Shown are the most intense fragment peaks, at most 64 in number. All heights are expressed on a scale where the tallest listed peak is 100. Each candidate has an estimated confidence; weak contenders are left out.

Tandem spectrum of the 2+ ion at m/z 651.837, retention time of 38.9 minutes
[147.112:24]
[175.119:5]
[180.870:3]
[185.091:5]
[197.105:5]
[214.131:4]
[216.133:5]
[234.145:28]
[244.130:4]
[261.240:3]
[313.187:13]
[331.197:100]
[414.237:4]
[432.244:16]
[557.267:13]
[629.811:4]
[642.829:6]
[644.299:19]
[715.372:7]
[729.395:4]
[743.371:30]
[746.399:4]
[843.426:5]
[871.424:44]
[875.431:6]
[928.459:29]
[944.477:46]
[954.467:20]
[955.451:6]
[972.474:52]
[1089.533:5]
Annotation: 147.11 y1 +K | 234.15 y2 +S | 331.20 y3 +P | 432.24 y4 +T | 746.40 y7 +SVQ | 1089.53 y10 +DVE | 214.13 b2 +GR | 557.27 b5 +DVE | 644.30 b6 +S | 743.37 b7 +V | 871.42 b8 +Q | 972.47 b9 +T | 216.13 y2-18 | 313.19 y3-18 | 414.24 y4-18 | 197.11 b2-17 | 954.47 b9-18 | 955.45 b9-17 | 715.37 a7 | 843.43 a8 | 944.48 a9 | 642.83 prec-18^2 | 185.09 int. PS
Candidate: GRDVESVQTPSK
How sure: near certain
Not ruled out: none close
Modifications: none | Intensity explained: 89% | Cleavages seen: 8 of 11 | Taxon: Homo sapiens | Order taken from the database: G1-R2, D3-E5

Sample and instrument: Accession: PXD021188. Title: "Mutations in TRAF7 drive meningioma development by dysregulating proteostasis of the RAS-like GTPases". The sample was sourced from Homo sapiens. Experimental condition: material: primary meningeal cells; extract: tryptic digest, total proteome. Digest: trypsin. Spectra were acquired on Q Exactive HF.